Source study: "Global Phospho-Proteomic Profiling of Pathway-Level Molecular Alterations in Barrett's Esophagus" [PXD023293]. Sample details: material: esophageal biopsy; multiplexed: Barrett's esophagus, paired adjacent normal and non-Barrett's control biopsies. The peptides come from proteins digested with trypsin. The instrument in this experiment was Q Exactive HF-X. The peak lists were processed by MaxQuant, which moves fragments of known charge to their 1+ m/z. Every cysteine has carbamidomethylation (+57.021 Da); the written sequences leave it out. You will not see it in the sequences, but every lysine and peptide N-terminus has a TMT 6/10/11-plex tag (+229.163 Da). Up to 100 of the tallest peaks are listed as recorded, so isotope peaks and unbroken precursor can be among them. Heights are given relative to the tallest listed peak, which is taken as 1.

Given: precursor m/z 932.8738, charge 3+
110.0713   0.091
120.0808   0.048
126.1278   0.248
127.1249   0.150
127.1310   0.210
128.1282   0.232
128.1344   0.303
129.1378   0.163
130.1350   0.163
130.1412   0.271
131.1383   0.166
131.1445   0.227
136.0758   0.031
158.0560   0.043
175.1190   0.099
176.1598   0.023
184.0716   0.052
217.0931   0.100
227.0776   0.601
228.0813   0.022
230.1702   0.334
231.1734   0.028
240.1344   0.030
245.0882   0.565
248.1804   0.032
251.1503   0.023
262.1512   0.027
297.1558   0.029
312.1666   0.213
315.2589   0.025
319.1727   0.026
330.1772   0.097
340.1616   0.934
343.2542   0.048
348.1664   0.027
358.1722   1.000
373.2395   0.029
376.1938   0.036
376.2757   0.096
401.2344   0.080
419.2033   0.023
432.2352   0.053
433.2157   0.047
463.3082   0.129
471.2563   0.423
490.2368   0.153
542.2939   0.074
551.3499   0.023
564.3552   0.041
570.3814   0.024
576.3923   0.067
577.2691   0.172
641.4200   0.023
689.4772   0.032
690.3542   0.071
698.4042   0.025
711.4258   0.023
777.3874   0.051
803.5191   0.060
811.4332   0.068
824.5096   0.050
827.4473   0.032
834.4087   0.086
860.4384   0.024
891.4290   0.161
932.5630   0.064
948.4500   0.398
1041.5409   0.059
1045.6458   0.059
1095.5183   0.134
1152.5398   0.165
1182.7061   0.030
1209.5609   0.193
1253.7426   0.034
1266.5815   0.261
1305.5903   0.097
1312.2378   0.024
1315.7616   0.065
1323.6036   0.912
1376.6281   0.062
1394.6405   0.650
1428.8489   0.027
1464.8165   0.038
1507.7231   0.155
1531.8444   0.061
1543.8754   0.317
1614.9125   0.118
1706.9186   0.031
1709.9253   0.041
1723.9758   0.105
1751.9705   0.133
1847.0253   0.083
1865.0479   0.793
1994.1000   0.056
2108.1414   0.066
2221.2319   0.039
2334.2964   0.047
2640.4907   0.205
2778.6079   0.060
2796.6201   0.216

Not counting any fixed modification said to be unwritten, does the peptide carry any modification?
No modifications to list.

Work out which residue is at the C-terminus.
K = lysine.

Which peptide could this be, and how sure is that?
LGQAEKTELDAHLENLLSK
Est. probability: 0.99
Next best: none close

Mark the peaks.
110.0713 imm. H | 126.1278 reporter | 127.1249 reporter | 127.1310 reporter | 128.1282 reporter | 128.1344 reporter | 129.1378 reporter | 130.1350 reporter | 130.1412 reporter | 131.1383 reporter | 131.1445 reporter | 230.1702 cleaved tag | 231.1734 cleaved tag isotope | 315.2589 a1 | 343.2542 b1 | 376.2757 y1 | 463.3082 y2 | 576.3923 y3 | 689.4772 y4 | 803.5191 y5 | 1045.6458 y7 | 1182.7061 y8 | 1253.7426 y9 | 1315.7616 b8 | 1428.8489 b9 | 1464.8165 y11-17 | 1543.8754 b10 | 1614.9125 b11 | 1723.9758 a12 | 1751.9705 b12 | 1865.0479 b13 | 1994.1000 b14 | 2108.1414 b15 | 2221.2319 b16 | 2334.2964 b17 | 2796.6201 p